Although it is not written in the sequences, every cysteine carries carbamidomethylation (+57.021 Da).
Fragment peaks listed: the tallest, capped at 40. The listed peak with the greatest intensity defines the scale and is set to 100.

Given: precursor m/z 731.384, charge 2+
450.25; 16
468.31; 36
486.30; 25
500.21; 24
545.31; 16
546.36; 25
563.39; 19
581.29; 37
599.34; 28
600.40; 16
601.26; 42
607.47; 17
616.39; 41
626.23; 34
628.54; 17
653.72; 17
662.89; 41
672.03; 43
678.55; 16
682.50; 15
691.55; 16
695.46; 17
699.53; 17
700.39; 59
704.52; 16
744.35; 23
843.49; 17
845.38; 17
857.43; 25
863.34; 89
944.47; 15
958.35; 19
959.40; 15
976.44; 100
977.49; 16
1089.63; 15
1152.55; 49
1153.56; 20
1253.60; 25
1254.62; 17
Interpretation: LGTTIIYVTHDQT (confidence 99%)
Chemical formula: C65H104N16O22
Matched intensity: 54%
Backbone bonds with an ion: 7 of 12
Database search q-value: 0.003
Identified fragments:
468.31 → b5-H2O
486.30 → b5
500.21 → y4
545.31 → y9^2+
581.29 → b6-H2O
599.34 → b6
601.26 → y5
672.03 → b12^2+
700.39 → y6
744.35 → b7-H2O
843.49 → b8-H2O
845.38 → y7-H2O
863.34 → y7
944.47 → b9-H2O
976.44 → y8
977.49 → y8 iso1
1089.63 → y9

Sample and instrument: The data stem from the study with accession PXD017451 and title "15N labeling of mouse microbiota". The proteins were cleaved with trypsin. Setup: LTQ Orbitrap Elite, CID. MS2 resolution: low (0.5 m/z tolerance).